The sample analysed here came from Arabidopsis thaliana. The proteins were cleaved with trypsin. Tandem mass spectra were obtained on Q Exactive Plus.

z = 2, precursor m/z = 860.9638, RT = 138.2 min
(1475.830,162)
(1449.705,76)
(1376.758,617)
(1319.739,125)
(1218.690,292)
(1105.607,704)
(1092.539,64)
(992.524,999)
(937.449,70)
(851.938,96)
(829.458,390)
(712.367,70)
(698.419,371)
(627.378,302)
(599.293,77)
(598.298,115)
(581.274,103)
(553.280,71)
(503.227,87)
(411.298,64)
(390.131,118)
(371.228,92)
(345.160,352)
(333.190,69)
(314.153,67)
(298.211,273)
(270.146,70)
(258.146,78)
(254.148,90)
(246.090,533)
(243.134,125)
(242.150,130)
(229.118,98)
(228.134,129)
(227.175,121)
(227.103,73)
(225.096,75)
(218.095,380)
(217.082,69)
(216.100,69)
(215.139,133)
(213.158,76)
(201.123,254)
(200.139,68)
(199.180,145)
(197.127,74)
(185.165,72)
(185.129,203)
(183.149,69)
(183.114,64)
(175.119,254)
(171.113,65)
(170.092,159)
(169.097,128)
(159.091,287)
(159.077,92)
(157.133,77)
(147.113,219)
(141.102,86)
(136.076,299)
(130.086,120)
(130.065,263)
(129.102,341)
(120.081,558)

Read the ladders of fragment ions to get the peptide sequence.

Neutral mass 1719.913 Da (precursor m/z 860.9638, 2+).

The y-ion series, read from the C-terminus, with a start of 19.018 (water plus a proton):
y1 175.119: +156.101 = R
y(n) 627.378: +452.259 = unidentified residues
y(n) 698.419: +71.041 = A
y(n) 829.458: +131.039 = M
y(n) 992.524: +163.066 = Y
y(n) 1105.607: +113.083 = L/I
y(n) 1218.690: +113.083 = L/I
y(n) 1319.739: +101.049 = T
y(n) 1376.758: +57.019 = G
y(n) 1475.830: +99.072 = V
Gap between the last y ion and the whole peptide (MH+): 245.09 = a mass that would fit M + N

b series | from N-terminus | start H+ (1.007):
b2 246.090: +245.083 = a mass that would fit M + N
b3 345.160: +99.070 = V
b5 503.227: +158.067 = a mass that would fit A + S, or G + T

Sequence with mass gaps: <245.083>VGTLLYMA<452.259>R. L = Leu or Ile.

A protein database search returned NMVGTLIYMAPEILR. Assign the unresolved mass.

245.083 = NM (calculated 245.083)
452.259 = PEIL (calculated 452.263)
Its calculated mass is 1719.905 Da, and the precursor gives 1719.913.

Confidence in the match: very strong
Peak identities: 136.08 [immonium Y] | 141.10 [internal-AP-CO] | 159.08 [internal-GT] | 169.10 [internal-AP] | 175.12 [y1] | 197.13 [internal-TL-H2O] | 199.18 [internal-LI-CO] | 215.14 [internal-TL] | 218.10 [a2] | 227.10 [internal-PE] | 227.18 [internal-LI] | 243.13 [internal-EI] | 246.09 [b2] | 258.15 [internal-VGT] | 345.16 [b3] | 371.23 [internal-VGTL] | 503.23 [b5] | 598.30 [b6-H2O] | 627.38 [y5] | 698.42 [y6] | 712.37 [b7-NH3] | 829.46 [y7] | 992.52 [y8] | 1105.61 [y9] | 1218.69 [y10] | 1319.74 [y11] | 1376.76 [y12] | 1475.83 [y13]